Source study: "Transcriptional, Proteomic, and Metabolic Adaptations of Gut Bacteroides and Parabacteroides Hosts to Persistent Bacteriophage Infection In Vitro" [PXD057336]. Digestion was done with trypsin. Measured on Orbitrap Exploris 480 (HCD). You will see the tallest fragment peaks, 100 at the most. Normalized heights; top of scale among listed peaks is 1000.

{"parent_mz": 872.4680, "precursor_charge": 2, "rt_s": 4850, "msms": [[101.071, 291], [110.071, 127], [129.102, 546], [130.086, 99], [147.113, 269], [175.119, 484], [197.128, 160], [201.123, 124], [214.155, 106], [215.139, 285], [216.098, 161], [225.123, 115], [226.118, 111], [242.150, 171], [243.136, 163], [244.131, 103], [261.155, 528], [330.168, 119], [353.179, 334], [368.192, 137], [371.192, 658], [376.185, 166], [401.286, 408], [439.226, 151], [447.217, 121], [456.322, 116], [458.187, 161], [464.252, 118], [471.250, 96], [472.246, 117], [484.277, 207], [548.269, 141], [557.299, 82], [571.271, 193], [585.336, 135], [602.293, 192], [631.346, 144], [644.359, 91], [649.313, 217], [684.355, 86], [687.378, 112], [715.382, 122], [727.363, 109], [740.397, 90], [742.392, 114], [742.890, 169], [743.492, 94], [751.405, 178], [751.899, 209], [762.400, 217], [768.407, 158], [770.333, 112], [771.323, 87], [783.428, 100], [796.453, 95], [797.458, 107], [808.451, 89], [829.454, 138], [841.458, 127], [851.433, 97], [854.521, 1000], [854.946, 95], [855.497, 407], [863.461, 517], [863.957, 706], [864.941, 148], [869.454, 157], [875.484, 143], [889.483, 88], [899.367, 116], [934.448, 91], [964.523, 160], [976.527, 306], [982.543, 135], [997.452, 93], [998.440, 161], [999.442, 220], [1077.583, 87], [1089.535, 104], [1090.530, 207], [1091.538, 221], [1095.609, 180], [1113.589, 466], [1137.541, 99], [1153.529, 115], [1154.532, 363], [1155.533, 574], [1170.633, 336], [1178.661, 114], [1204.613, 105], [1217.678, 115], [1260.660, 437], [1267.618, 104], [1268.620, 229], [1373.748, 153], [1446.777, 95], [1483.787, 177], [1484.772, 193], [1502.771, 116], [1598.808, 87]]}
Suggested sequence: EIQIFHTILTTADNK - very high, 99%
Modifications: none
Chemical formula: C78H126N20O25
Calculated monoisotopic mass: 1742.9203 Da
Backbone bonds with an ion: 13 of 14
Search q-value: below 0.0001
Observed mass: 1742.921 Da
Identified fragments:
m/z 147.113: y1
m/z 261.155: y2
m/z 376.185: y3
m/z 447.217: y4
m/z 548.269: y5
m/z 649.313: y6
m/z 762.400: y7
m/z 875.484: y8
m/z 976.527: y9
m/z 1113.589: y10
m/z 557.299: y10^2
m/z 1260.660: y11
m/z 1373.748: y12
m/z 687.378: y12^2
m/z 751.405: y13^2
m/z 243.136: b2
m/z 371.192: b3
m/z 484.277: b4
m/z 631.346: b5
m/z 768.407: b6
m/z 869.454: b7
m/z 982.543: b8
m/z 1095.609: b9
m/z 1483.787: b13
m/z 742.392: b13^2
m/z 129.102: y1-18
m/z 130.086: y1-17
m/z 244.131: y2-17
m/z 1484.772: y13-17
m/z 742.890: y13-17^2
m/z 225.123: b2-18
m/z 353.179: b3-18
m/z 851.433: b7-18
m/z 964.523: b8-18
m/z 1178.661: b10-18
m/z 215.139: a2
m/z 841.458: a7
m/z 863.461: prec-18^2
m/z 863.957: prec-17^2
m/z 214.155: internal-IQ-28
m/z 242.150: internal-IQ
m/z 101.071: imm Q
m/z 110.071: imm H